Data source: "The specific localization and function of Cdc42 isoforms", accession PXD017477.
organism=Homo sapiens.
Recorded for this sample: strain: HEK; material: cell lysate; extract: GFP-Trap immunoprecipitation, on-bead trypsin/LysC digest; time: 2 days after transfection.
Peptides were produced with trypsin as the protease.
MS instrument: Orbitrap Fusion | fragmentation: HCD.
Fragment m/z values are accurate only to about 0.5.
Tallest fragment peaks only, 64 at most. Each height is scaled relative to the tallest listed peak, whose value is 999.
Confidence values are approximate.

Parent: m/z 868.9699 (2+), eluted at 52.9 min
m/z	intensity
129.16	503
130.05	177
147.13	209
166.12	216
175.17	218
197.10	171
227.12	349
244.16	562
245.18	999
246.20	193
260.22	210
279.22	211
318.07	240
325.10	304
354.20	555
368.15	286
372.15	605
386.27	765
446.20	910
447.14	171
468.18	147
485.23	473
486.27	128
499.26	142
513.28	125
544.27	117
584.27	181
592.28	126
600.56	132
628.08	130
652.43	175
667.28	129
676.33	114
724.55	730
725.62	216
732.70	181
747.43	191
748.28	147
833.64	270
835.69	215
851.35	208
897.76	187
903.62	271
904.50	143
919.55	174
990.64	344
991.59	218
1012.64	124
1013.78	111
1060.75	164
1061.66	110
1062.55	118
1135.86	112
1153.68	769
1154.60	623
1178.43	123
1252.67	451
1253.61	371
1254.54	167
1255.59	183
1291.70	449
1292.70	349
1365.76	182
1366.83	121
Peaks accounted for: y1 +K at 147.13, y2 +P at 244.16, y4 +RL at 513.28, y5 +Y at 676.33, y8 +AGV at 903.62, y9 +S at 990.64, y10 +Y at 1153.68, y11 +V at 1252.67, y12 +L at 1365.76, b3 +DQQ at 372.15, b4 +L at 485.23, b5 +V at 584.27, b6 +Y at 747.43, y1-H2O at 129.16, b2-NH3 at 227.12, b3-H2O at 354.20, b4-NH3 at 468.18, b4 M+1 at 486.27, y8 M+1 at 904.50, y9 M+1 at 991.59, y10 M+1 at 1154.60, y11 M+1 at 1253.61, y12 M+1 at 1366.83
Proposed peptide: DQQLVYSAGVYRLPK, probability 0.99
Chemical formula: C79H125N21O23 | Calculated mass: 1735.9257 Da | From protein: Anaphase-promoting complex subunit 2 (ANAPC2, Q9UJX6) | Position in protein: 805-819 | Organism: Homo sapiens | Neutral mass: 1735.925 Da